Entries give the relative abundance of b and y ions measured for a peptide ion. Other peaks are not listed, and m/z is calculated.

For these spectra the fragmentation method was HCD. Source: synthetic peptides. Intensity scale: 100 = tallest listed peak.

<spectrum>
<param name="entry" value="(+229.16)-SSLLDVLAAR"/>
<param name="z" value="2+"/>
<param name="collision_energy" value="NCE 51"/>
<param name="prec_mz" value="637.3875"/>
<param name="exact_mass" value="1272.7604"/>
<mass>175.119 246.156 317.202 404.234 430.277 517.318 529.346 630.402 644.373 745.429 757.457 844.498</mass>
<ab>80 11 33 45 7 49 34 17 3 100 1 5</ab>
<ann>"y1" "y2" "b1" "b2" "y4" "b3" "y5" "b4" "y6" "b5" "y7" "b6"</ann>
</spectrum>

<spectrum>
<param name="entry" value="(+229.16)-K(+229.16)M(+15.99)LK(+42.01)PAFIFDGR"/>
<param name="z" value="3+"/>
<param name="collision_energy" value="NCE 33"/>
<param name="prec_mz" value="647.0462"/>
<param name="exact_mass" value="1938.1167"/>
<mass>175.119 232.140 294.218 347.167 367.735 424.277 461.743 494.236 509.330 546.795 557.857 587.428 593.375 607.320 666.909 723.451 754.388 796.986 825.425 854.499 883.010 922.478 1017.653 1092.584 1205.668</mass>
<ab>4 100 4 1 3 8 7 4 57 2 2 3 14 5 19 12 7 3 6 29 1 41 5 4 1</ab>
<ann>"y1" "y2" "b1++" "y3" "b2++" "b3++" "y8++" "y4" "b4++" "y9++" "b5++" "b1" "b6++" "y5" "b7++" "b8++" "y6" "b9++" "y7" "b10++" "b11++" "y8" "b4" "y9" "y10"</ann>
</spectrum>

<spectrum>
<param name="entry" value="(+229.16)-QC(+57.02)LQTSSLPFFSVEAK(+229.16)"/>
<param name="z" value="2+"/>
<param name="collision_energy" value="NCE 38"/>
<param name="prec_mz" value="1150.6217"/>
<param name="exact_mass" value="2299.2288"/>
<mass>358.229 376.276 447.313 518.259 576.355 631.344 675.424 759.402 762.456 860.450 909.524 947.482 1034.514 1056.593 1147.598 1153.646 1244.651 1266.729 1353.762 1391.719 1440.794 1538.787 1541.841 1625.819</mass>
<ab>83 91 100 85 61 53 24 64 38 32 23 32 57 7 39 76 1 8 6 4 7 2 4 1</ab>
<ann>"b1" "y1" "y2" "b2" "y3" "b3" "y4" "b4" "y5" "b5" "y6" "b6" "b7" "y7" "b8" "y8" "b9" "y9" "y10" "b10" "y11" "b11" "y12" "b12"</ann>
</spectrum>

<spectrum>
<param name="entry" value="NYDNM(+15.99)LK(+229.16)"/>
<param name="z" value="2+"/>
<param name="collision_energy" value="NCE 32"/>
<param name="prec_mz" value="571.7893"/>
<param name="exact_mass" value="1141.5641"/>
<mass>278.114 375.723 376.276 393.140 489.360 507.183 514.768 636.395 654.219 750.438 767.303 865.465</mass>
<ab>28 7 100 14 68 3 6 16 5 24 1 36</ab>
<ann>"b2" "y4++" "y1" "b3" "y2" "b4" "y6++" "y3" "b5" "y4" "b6" "y5"</ann>
</spectrum>

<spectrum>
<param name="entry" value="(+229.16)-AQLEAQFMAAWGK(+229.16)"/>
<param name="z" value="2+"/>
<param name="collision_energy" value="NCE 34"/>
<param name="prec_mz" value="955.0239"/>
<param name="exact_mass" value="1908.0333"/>
<mass>301.207 376.276 429.266 433.297 542.350 619.377 671.393 690.414 742.430 761.451 870.488 892.491 1017.557 1039.560 1148.597 1167.618 1219.634 1238.655 1290.671 1367.698</mass>
<ab>56 44 78 100 44 78 89 56 44 44 56 33 33 33 22 22 22 22 33 11</ab>
<ann>"b1" "y1" "b2" "y2" "b3" "y3" "b4" "y4" "b5" "y5" "b6" "y6" "b7" "y7" "b8" "y8" "b9" "y9" "b10" "y10"</ann>
</spectrum>

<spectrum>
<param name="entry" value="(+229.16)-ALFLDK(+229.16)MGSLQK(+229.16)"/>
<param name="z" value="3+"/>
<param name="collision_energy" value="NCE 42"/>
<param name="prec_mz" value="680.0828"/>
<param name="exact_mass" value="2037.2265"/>
<mass>301.207 376.276 414.291 504.334 561.360 573.868 617.418 625.389 639.388 667.899 674.444 682.902 704.450 711.415 739.444 761.472 767.957 789.471 812.978 831.986 869.521 892.512 1146.729 1364.797</mass>
<ab>100 62 71 31 51 20 20 71 11 9 21 12 13 15 10 38 5 64 13 8 10 21 2 2</ab>
<ann>"b1" "y1" "b2" "y2" "b3" "b6++" "y3" "y7++" "b7++" "b8++" "b4" "y8++" "y4" "b9++" "y9++" "y5" "b10++" "b5" "y10++" "b11++" "y11++" "y6" "b6" "y8"</ann>
</spectrum>

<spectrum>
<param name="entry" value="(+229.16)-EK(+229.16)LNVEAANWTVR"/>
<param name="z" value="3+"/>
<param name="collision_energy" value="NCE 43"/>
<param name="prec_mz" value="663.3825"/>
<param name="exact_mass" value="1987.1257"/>
<mass>175.119 274.187 358.739 359.213 375.235 415.281 472.302 521.837 586.358 621.877 657.395 675.357 714.417 716.471 746.394 815.467 817.432 907.514 943.598 946.474 1042.666 1045.542 1159.585 1171.709 1242.746 1272.670 1427.826</mass>
<ab>98 15 29 37 13 21 100 33 89 67 39 9 34 6 14 5 33 6 9 21 2 10 11 4 2 7 2</ab>
<ann>"y1" "y2" "b2++" "b1" "y3" "b3++" "b4++" "b5++" "b6++" "b7++" "b8++" "y5" "b9++" "b2" "y6" "y12++" "y7" "b12++" "b4" "y8" "b5" "y9" "y10" "b6" "b7" "y11" "b9"</ann>
</spectrum>

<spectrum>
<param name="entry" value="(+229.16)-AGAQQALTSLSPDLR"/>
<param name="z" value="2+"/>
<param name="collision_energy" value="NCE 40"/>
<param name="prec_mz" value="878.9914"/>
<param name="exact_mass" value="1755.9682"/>
<mass>175.119 288.203 301.207 358.229 429.266 500.283 557.324 587.315 685.383 700.399 756.420 787.431 869.504 888.479 970.552 1001.563 1057.584 1072.600 1200.658 1328.717 1456.775</mass>
<ab>28 100 12 14 16 5 17 3 20 2 19 3 8 3 4 2 3 3 2 1 2</ab>
<ann>"y1" "y2" "b1" "b2" "b3" "y4" "b4" "y5" "b5" "y6" "b6" "y7" "b7" "y8" "b8" "y9" "b9" "y10" "y11" "y12" "y14"</ann>
</spectrum>